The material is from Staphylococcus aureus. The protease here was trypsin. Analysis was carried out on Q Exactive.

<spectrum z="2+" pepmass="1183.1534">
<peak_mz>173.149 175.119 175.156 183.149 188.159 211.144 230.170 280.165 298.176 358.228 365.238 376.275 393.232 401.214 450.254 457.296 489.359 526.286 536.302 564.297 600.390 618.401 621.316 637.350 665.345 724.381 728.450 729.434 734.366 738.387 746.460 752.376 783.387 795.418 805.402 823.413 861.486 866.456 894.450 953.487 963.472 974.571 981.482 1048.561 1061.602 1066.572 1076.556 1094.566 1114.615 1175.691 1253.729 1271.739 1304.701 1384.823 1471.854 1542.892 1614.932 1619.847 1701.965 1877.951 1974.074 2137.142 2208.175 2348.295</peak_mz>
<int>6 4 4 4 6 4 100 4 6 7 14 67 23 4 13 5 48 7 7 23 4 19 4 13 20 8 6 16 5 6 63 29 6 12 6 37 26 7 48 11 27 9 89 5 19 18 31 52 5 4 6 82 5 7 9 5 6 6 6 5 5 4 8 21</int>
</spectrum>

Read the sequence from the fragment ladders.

At charge 2+, a precursor m/z of 1183.1534 gives a neutral mass of 2364.292 Da.

y ladder from the C-terminus, baseline water + proton = 19.018:
y1 376.275: +357.257 = K(+229.16)
y2 489.359: +113.084 = L/I
y3 618.401: +129.042 = E
y4 746.460: +128.059 = Q
y5 861.486: +115.026 = D
y6 974.571: +113.085 = L/I
y7 1061.602: +87.031 = S
y9 1271.739: +210.137 = a gap, perhaps L/I + P
y10 1384.823: +113.084 = L/I
y11 1471.854: +87.031 = S
y12 1542.892: +71.038 = A
From the last y ion up to MH+: 822.41 = residues not identified by this step

Starting from a proton (1.007), the b series reads from the N-terminus:
b1 393.232: +392.225 = Y with the terminal +229.16
b2 450.254: +57.022 = G
b3 564.297: +114.043 = N
b4 665.345: +101.048 = T
b5 752.376: +87.031 = S
b6 823.413: +71.037 = A
b7 894.450: +71.037 = A
b8 981.482: +87.032 = S
b9 1094.566: +113.084 = L/I
b11 1304.701: +210.135 = a gap, perhaps L/I + P
b ion 1619.847: +315.146 = residues not identified by this step

Putting the steps together: (+229.16)-YGNTSAASL[gap 210.135]SLDQELK(+229.16). This is not a full sequence. L is written for L/I.

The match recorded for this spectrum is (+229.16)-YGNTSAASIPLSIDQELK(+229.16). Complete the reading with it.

210.135: PL, 210.137 by calculation
Its calculated mass is 2364.294 Da, and the precursor gives 2364.292.

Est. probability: 99%
Peak assignments: 230.170 (tag ion); 981.482 (b(8)); 1271.739 (y(9)); 376.275 (y(1)); 746.460 (y(4)); 1094.566 (b(9)); 894.450 (b(7)); 489.359 (y(2)); 823.413 (b(6)); 1076.556 (b(9)-H2O); 752.376 (b(5)); 963.472 (b(8)-H2O); 861.486 (y(5)); 393.232 (b(1)); 564.297 (b(3)); 665.345 (b(4)); 1061.602 (y(7)); 618.401 (y(3)); 1066.572 (a(9)); 729.434 (y(4)-NH3); 365.238 (a(1)); 637.350 (a(4)); 450.254 (b(2)); 795.418 (a(6)); 953.487 (a(8)); 974.571 (y(6)); 1471.854 (y(11)); 724.381 (a(5)); 866.456 (a(7)); 536.302 (a(3)); 526.286 (internal-PLSID); 1384.823 (y(10)); 728.450 (y(4)-H2O); 1619.847 (b(14)); 298.176 (internal-SIP); 1253.729 (y(9)-H2O); 805.402 (b(6)-H2O); 1542.892 (y(12)); 1304.701 (b(11)); 734.366 (b(5)-H2O); 280.165 (internal-SIP-H2O); 211.144 (internal-IP); 183.149 (internal-IP-CO); 600.390 (y(3)-H2O)